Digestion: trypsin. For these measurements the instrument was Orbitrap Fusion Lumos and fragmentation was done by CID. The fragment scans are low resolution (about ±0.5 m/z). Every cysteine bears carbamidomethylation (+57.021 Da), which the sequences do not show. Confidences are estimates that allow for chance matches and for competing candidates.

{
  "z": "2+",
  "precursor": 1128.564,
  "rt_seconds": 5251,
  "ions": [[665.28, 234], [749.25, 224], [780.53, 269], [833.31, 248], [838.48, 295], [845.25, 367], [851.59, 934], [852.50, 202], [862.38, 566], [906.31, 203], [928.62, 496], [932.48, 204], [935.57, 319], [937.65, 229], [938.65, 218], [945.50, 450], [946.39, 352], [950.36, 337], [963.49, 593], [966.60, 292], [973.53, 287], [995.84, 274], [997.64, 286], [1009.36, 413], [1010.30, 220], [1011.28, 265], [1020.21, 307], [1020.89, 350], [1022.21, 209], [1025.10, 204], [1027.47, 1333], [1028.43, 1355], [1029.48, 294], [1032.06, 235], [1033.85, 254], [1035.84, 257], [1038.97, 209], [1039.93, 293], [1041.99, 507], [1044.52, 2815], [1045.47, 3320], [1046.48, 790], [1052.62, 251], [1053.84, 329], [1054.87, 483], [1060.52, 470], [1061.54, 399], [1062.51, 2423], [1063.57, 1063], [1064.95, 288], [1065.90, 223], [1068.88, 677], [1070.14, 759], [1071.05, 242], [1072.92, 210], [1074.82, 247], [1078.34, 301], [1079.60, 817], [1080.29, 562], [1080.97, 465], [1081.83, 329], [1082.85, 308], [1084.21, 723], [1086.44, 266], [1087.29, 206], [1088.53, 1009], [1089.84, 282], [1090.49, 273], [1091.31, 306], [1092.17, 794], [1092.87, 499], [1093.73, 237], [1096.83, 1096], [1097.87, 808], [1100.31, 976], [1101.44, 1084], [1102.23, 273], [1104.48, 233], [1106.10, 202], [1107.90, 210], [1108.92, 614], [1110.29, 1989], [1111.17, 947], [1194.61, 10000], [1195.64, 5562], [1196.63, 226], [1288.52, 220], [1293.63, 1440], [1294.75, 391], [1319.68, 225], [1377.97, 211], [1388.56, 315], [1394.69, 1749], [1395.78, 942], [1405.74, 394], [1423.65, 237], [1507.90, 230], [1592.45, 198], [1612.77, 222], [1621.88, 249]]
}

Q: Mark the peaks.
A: y5 665.28; y6 780.53; y7 851.59; y10 1194.61; y11 1293.63; y12 1394.69; y13 1507.90; y14 1621.88; b6 749.25; b7 862.38; b8 963.49; b9 1062.51; b12 1405.74; y8-18 932.48; y9-18 1079.60; b8-18 945.50; b9-18 1044.52; b9-17 1045.47; b11-18 1288.52; y7 iso1 852.50; b9-17 iso1 1046.48; b9 iso1 1063.57; y10 iso1 1195.64; y11 iso1 1294.75; y12 iso1 1395.78

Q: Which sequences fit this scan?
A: IDNYENLTVPFVADDYLVR (99%)

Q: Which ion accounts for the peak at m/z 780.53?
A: The peak at m/z 780.53 is assigned to y6, which represents the last 6 residues (DDYLVR), charge 1+.